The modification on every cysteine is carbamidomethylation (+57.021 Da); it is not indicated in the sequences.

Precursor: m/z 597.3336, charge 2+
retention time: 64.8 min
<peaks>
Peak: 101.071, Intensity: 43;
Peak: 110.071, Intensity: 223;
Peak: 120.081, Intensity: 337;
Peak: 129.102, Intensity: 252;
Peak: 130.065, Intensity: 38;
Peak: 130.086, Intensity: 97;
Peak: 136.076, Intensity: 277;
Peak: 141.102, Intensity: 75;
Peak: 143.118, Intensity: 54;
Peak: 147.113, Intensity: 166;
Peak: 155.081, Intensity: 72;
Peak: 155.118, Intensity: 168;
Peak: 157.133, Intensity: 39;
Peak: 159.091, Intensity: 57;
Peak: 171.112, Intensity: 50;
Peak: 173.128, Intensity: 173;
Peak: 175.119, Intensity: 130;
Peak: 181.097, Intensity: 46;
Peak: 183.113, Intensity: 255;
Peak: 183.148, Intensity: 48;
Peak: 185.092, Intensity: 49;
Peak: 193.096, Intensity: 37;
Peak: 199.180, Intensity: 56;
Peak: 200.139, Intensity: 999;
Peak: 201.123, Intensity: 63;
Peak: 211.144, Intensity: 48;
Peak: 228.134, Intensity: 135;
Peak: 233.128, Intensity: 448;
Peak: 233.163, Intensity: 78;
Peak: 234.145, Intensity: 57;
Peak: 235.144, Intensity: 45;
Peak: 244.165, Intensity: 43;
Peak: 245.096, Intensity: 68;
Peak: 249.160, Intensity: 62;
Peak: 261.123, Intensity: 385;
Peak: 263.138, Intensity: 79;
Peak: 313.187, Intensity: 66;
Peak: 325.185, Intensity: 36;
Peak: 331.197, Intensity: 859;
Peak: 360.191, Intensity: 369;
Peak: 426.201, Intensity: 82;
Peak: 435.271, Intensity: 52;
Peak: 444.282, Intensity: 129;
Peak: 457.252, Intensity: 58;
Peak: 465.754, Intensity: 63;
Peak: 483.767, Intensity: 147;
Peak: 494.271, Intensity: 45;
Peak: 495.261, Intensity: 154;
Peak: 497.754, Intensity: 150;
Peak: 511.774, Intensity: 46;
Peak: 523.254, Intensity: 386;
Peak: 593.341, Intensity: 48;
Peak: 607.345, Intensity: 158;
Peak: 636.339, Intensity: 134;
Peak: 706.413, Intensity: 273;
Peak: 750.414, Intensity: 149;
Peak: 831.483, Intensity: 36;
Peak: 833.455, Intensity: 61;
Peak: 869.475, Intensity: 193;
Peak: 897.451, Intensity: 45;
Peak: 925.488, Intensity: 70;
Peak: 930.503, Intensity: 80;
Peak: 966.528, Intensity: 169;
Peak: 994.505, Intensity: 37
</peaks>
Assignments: 200.139 a2 | 331.197 y3 | 233.128 int PY-28 | 523.254 int PYVY | 261.123 int PY | 360.191 int PYV | 136.076 immonium Y | 706.413 y6 | 129.102 y1-18 | 869.475 y7 | 966.528 y8 | 147.113 y1 | 607.345 y5 | 483.767 y8(2+) | 228.134 b2 | 636.339 int PYVYI | 444.282 y4 | 130.086 y1-17 | 426.201 int YVY | 263.138 int YV | 313.187 y3-18 | 234.145 y2 | 185.092 int PS | 211.144 int LP | 183.148 int LP-28 | 235.144 int YV-28 | 325.185 b3
Proposed sequence: NLPYVYIPSK, 0.99
Modifications: none
Chemical formula: C58H88N12O15
Calculated monoisotopic mass: 1192.6492 Da
Bond coverage: 8 of 9
Measured neutral mass: 1192.653 Da
Residues the ladder does not order: N1-L2

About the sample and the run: The sample under study is from Homo sapiens. Recorded for this sample: strain: VCaP; material: prostate cancer cell line. The protein sample was treated with trypsin for digestion. Which instrument and fragmentation? Q Exactive Plus and HCD.